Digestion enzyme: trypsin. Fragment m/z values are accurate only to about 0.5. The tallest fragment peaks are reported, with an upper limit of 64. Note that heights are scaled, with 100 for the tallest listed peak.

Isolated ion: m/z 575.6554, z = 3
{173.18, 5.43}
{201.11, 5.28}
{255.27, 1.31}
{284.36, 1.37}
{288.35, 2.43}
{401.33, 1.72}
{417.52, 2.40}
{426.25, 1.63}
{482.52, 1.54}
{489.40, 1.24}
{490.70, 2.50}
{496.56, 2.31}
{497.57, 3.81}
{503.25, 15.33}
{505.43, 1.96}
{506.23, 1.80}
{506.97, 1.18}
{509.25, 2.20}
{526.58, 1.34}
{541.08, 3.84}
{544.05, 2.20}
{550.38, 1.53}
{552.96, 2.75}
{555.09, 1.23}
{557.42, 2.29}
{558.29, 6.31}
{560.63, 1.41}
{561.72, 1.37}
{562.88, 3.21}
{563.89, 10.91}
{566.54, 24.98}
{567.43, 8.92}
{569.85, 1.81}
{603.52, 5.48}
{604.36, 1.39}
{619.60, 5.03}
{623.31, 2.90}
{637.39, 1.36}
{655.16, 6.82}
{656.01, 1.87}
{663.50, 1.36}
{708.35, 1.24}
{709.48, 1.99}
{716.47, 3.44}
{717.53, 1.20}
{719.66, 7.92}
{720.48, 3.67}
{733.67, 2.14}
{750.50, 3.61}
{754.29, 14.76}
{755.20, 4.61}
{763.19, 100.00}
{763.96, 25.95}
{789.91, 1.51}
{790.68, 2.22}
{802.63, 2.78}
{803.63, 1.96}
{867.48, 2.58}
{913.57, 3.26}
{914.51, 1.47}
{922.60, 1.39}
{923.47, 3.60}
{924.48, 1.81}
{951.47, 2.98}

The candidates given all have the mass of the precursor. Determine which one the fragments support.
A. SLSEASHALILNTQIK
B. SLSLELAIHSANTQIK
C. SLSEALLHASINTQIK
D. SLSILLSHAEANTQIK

C: SLSEALLHASINTQIK.

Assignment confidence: firm, 99%
Fragment matches: a2 173.18; b2 201.11; b3 288.35; y14-H2O+++ 503.25; y10++ 562.88; y5 603.52; y5 isotope 604.36; y12++ 655.16; y6 716.47; y6 isotope 717.53; y13++ 719.66; b14++ 733.67; y14-H2O++ or y14-NH3++ 754.29; y14++ 763.19